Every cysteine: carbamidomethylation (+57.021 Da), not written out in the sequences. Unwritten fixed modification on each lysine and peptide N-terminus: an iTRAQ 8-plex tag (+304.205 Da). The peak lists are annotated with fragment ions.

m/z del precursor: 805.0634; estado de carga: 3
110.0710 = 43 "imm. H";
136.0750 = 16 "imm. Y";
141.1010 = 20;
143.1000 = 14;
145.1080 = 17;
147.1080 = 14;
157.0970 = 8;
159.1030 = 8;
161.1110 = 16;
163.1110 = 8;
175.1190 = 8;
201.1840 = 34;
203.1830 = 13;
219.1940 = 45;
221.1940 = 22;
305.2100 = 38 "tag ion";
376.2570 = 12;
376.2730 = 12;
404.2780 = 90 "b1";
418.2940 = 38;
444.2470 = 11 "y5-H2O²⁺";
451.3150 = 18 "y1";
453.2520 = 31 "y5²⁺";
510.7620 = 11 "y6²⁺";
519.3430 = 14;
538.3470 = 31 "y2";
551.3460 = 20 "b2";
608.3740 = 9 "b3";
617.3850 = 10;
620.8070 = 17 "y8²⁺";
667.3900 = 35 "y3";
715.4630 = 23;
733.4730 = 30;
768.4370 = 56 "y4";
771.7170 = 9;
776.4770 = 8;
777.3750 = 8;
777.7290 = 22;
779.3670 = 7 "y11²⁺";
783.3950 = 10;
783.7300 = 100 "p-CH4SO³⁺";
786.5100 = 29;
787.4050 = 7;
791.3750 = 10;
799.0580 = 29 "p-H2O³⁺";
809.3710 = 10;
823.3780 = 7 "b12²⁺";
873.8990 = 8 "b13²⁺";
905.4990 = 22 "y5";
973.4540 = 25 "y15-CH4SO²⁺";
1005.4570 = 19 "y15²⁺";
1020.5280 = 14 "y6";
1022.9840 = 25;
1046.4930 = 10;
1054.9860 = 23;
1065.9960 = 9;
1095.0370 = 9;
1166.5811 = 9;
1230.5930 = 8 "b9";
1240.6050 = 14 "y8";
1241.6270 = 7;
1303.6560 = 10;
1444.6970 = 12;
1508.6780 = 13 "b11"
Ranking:
- VFGM[Oxidation]TSTEGYDHTESK 0.99
Error: -1.9 ppm | Explained intensity: 54% | Bond coverage: 12 of 15 | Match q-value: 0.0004 | Organism: Phaeodactylum tricornutum | Measured neutral mass: 2412.168 Da | Order taken from the database: M4-T5, S6-E8

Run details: Sample source (organism): Phaeodactylum tricornutum. Recorded for this sample: material: cells. The peptides result from digestion with trypsin. Run on LTQ Orbitrap Velos.